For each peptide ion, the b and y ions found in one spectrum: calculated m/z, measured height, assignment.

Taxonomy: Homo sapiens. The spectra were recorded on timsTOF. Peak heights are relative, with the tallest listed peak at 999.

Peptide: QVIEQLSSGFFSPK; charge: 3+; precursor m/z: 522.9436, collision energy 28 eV
228.1343|467 = b2
341.2183|532 = b3
470.2609|999 = b4
485.2556|554 = y9++
549.2849|853 = y10++
1097.5626|179 = y10

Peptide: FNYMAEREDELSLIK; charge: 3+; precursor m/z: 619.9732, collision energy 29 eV
262.1186|283 = b2
373.2809|341 = y3
425.1819|186 = b3
460.3130|476 = y4
551.8088|380 = y9++
573.3970|147 = y5
616.3301|786 = y10++
651.8486|999 = y11++
702.4396|263 = y6
717.3689|503 = y12++
798.9005|782 = y13++
799.8614|271 = b13++
817.4666|112 = y7
855.9220|476 = y14++
856.4034|349 = b14++
912.4033|163 = b7
946.5092|174 = y8
1041.4458|197 = b8
1156.4728|217 = b9

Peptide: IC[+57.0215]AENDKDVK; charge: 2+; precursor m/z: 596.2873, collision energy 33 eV
246.1812|999 = y2
274.1220|141 = b2
345.1591|614 = b3
361.2082|448 = y3
489.3031|336 = y4
604.3301|497 = y5
703.2715|175 = b6
718.3730|599 = y6
831.3665|341 = b7
847.4156|473 = y7
918.4527|458 = y8
946.3935|273 = b8
1045.4619|161 = b9
1078.4834|439 = y9

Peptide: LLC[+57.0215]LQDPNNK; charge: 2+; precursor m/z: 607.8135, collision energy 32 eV
227.1754|460 = b2
375.1987|500 = y3
387.2061|779 = b3
472.2514|420 = y4
587.2784|366 = y5
628.3487|380 = b5
715.3369|999 = y6
743.3756|433 = b6
828.4210|693 = y7
954.4713|446 = b8
988.4517|460 = y8
1068.5143|240 = b9
1101.5358|420 = y9

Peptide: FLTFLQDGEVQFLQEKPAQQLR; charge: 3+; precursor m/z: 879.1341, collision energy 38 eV
261.1598|295 = b2
288.2030|345 = y2
362.2074|784 = b3
420.7561|674 = y7++
509.2758|539 = b4
544.3202|450 = y4
549.3067|569 = y9++
615.3573|285 = y5
622.3599|669 = b5
712.4100|175 = y6
743.4122|480 = y12++
750.4185|495 = b6
792.9465|495 = y13++
857.4678|485 = y14++
865.4454|205 = b7
885.9785|370 = y15++
922.4669|445 = b8
943.4919|889 = y16++
969.5476|420 = y8
1007.5212|999 = y17++
1011.0226|210 = b17++
1046.5411|385 = b18++
1051.5095|215 = b9
1064.0632|250 = y18++
1097.6062|235 = y9
1137.5975|480 = y19++
1150.5779|365 = b10
1174.5997|345 = b20++
1188.1213|445 = y20++
1210.6903|235 = y10
1244.6633|180 = y21++
1425.7050|185 = b12

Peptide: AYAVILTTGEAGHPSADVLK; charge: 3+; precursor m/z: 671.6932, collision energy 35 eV
235.1077|957 = b2
260.1969|628 = y2
306.1448|288 = b3
359.2653|513 = y3
405.2133|513 = b4
433.7402|622 = y8++
474.2922|460 = y4
518.2973|690 = b5
545.3293|523 = y5
562.2908|241 = y11++
590.8015|685 = y12++
631.3813|669 = b6
632.3614|544 = y6
641.3253|434 = y13++
691.8492|513 = y14++
729.4141|534 = y7
732.4291|403 = b7
748.3912|800 = y15++
804.9332|999 = y16++
866.4730|413 = y8
889.9860|544 = y18++
890.4982|340 = b9
923.4945|251 = y9
994.5316|847 = y10
1123.5742|162 = y11
1180.5957|204 = y12
1382.6910|392 = y14
1495.7751|152 = y15

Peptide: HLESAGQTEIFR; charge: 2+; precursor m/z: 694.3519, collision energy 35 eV
251.1503|520 = b2
322.1874|999 = y2
380.1928|726 = b3
467.2249|528 = b4
538.2620|347 = b5
665.3617|388 = y5
850.4418|669 = y7
921.4789|479 = y8
1008.5109|627 = y9
1137.5535|859 = y10
1250.6376|479 = y11

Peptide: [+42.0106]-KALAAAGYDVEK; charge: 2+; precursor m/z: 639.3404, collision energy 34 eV
242.1499|441 = b2
276.1554|695 = y2
355.2340|857 = b3
375.2238|198 = y3
426.2711|599 = b4
490.2508|390 = y4
497.3082|274 = b5
568.3453|284 = b6
653.3141|335 = y5
710.3356|999 = y6
781.3727|243 = y7
852.4098|467 = y8
903.4570|183 = b9
923.4469|436 = y9
1036.5310|756 = y10
1107.5681|654 = y11

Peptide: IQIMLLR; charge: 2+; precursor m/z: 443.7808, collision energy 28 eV
242.1499|114 = b2
288.2030|133 = y2
355.2340|205 = b3
401.2871|150 = y3
532.3276|278 = y4
645.4116|999 = y5
773.4702|190 = y6

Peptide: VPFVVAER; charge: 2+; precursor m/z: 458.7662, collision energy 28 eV
197.1284|78 = b2
304.1616|81 = y2
344.1969|129 = b3
375.1987|123 = y3
443.2653|169 = b4
474.2671|244 = y4
573.3355|540 = y5
613.3708|97 = b6
720.4039|999 = y6
817.4567|304 = y7

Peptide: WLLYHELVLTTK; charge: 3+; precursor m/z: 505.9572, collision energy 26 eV
300.1707|999 = b2
349.2082|684 = y3
462.2922|423 = y4
470.7767|576 = y8++
552.3084|662 = y9++
561.3607|429 = y5
608.8505|244 = y10++
665.3925|440 = y11++
674.4447|375 = y6
685.3793|206 = b11++
803.4873|271 = y7
940.5462|233 = y8

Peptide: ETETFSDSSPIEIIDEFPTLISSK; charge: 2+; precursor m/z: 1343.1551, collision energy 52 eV
321.1768|999 = y3
434.2609|322 = y4
547.3450|289 = y5
608.2562|429 = b5
745.4454|248 = y7
810.3152|363 = b7
892.5139|223 = y8
897.3472|933 = b8
984.3793|438 = b9
1249.6675|396 = y11
1323.5587|396 = b12